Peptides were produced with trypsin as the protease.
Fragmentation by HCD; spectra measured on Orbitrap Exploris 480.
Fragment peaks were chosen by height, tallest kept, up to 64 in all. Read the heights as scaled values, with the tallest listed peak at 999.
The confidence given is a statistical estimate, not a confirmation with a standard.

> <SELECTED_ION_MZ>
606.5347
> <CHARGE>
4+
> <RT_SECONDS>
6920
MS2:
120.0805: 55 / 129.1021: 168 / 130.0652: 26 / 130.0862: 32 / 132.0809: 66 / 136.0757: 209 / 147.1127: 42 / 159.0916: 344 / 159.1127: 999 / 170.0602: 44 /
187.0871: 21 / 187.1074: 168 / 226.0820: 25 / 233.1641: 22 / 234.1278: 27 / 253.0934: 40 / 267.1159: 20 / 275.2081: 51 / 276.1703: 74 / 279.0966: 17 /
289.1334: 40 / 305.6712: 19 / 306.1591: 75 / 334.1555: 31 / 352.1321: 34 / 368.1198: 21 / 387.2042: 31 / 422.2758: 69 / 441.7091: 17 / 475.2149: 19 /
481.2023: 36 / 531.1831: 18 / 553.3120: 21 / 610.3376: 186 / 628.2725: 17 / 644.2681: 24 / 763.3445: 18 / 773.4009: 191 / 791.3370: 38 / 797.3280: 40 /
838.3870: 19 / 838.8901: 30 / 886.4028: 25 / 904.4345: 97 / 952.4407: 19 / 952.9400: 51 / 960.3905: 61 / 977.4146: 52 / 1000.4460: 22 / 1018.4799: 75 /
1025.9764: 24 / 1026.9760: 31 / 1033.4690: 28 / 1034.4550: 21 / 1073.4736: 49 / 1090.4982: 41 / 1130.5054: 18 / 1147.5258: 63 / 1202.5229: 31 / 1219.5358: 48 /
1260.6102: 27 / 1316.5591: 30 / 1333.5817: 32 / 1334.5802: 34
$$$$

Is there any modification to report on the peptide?
The answer is no.

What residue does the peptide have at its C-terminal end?
K (lysine).

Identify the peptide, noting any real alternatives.
SVWFLDHDYLENMYGMFKK, 99%

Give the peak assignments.
  159.1127 a(2)+
  159.0916 W immonium
  136.0757 Y immonium
  773.4009 y(6)+
  610.3376 y(5)+
  129.1021 y(1)-H2O+
  187.1074 b(2)+
  904.4345 y(7)+
  306.1591 int(WF-CO)
  1018.4799 y(8)+
  276.1703 int(FK)
  422.2758 y(3)+
  1147.5258 y(9)+
  120.0805 F immonium
  275.2081 y(2)+
  147.1127 y(1)+
  253.0934 int(DH)
  481.2023 int(LDHD)
  352.1321 int(MYG)
  130.0862 y(1)-NH3+
  387.2042 y(6)++
  334.1555 int(WF)
  838.8901 y(13)++ isotope
  1260.6102 y(10)+
  1025.9764 y(16)++
  1000.4460 b(8)+
  553.3120 y(4)+
  368.1198 int(DHD)
  952.4407 y(15)++
  838.3870 y(13)++
  305.6712 y(5)++
  531.1831 int(DHDY)
  1130.5054 y(9)-NH3+
  279.0966 int(DY)

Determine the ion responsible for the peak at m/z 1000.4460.
m/z 1000.4460, ion b(8)+, the first 8 residues (SVWFLDHD), charge 1+.

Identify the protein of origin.
26S proteasome non-ATPase regulatory subunit 7 (LOC113501489, A0A7E5WCL4), residues 69 to 87.